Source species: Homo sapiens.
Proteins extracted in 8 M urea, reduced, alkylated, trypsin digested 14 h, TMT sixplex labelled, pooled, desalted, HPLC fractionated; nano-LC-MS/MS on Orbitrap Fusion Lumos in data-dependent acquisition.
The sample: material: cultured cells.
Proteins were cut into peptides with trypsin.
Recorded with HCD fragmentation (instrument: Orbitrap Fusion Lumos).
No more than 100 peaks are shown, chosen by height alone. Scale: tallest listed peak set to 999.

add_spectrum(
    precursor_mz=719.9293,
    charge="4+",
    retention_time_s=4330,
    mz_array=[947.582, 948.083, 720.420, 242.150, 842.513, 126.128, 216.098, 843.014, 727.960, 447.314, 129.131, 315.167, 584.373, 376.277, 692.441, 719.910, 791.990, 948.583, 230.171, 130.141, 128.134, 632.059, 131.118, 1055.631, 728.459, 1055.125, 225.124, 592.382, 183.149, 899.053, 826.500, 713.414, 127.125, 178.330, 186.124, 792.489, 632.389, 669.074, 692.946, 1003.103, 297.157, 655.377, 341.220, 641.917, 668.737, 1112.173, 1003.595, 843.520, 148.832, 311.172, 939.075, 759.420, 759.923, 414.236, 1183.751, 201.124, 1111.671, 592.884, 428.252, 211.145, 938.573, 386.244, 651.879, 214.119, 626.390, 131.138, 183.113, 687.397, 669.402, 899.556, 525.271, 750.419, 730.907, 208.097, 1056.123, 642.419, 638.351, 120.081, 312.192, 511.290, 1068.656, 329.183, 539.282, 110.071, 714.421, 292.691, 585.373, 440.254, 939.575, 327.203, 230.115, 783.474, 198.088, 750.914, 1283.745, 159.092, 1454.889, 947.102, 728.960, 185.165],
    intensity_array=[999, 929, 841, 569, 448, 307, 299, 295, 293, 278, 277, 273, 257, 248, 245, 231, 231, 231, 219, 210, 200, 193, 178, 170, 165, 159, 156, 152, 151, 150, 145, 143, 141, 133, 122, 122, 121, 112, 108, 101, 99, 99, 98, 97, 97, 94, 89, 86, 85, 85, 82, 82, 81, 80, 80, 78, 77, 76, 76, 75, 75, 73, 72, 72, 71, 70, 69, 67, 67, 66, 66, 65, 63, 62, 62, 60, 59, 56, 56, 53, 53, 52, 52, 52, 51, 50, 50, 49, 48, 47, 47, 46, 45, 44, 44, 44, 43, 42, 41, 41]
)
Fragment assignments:
mz,ion
376.277,y1 +K[TMT6plex]
447.314,y2 +A
584.373,y3 +H
292.691,y3^2
713.414,y4 +E
826.500,y5 +L
1183.751,y6 +K[TMT6plex]
592.382,y6^2
641.917,y7^2 +V
692.441,y8^2 +T
727.960,y9^2 +A
791.990,y10^2 +Q
842.513,y11^2 +T
899.053,y12^2 +L
947.582,y13^2 +P
632.059,y13^3
1055.125,y15^2 +SQ
1111.671,y16^2 +L
242.150,b2 +LQ
341.220,b3 +V
655.377,b6 +TNV
783.474,y10-NH3^2
938.573,y13-H2O^2
1003.103,y14-NH3^2
225.124,b2-NH3
539.282,b5-NH3
638.351,b6-NH3
183.113,int(VT-H2O)
183.149,int(PL-CO)
186.124,int(NV-CO)
198.088,int(TN-H2O)
201.124,int(VT)
211.145,int(PL)
214.119,int(NV)
216.098,int(TN)
230.115,int(TQ)
297.157,int(VTN-H2O)
311.172,int(QVT-H2O)
312.192,int(PLT)
315.167,int(VTN)
327.203,int(NVL)
329.183,int(QVT)
414.236,int(VTNV)
428.252,int(TNVL)
440.254,int(QPLT)
511.290,int(PLTQA)
110.071,immonium H
230.171,tag ion
126.128,reporter
127.125,reporter
128.134,reporter
129.131,reporter
130.141,reporter
131.138,reporter
585.373,y3 iso1
592.884,y6^2 iso1
632.389,y13^3 iso1
642.419,y7^2 iso1
692.946,y8^2 iso1
714.421,y4 iso1
728.459,y9^2 iso1
728.960,y9^2 iso2
792.489,y10^2 iso1
843.014,y11^2 iso1
843.520,y11^2 iso2
899.556,y12^2 iso1
939.075,y13-H2O^2 iso1
939.575,y13-H2O^2 iso2
948.083,y13^2 iso1
948.583,y13^2 iso2
1055.631,y15^2 iso1
1056.123,y15^2 iso2
1112.173,y16^2 iso1
Assignment: LQVTNVLSQPLTQATVK[TMT6plex]LEHAK[TMT6plex] (prob. 0.99)
Modifications: a TMT 6/10/11-plex tag on K17 and a TMT 6/10/11-plex tag on K22; Elemental formula: C123[13C]8H224N32[15N]2O37; Mass error: -0.7 ppm; Bond coverage: 17 of 21; From protein: Dolichyl-diphosphooligosaccharide--protein glycosyltransferase subunit 2 (RPN2, P04844); Observed mass: 2875.688 Da; Residues the ladder does not order: L1-Q2, T4-V6, S8-Q9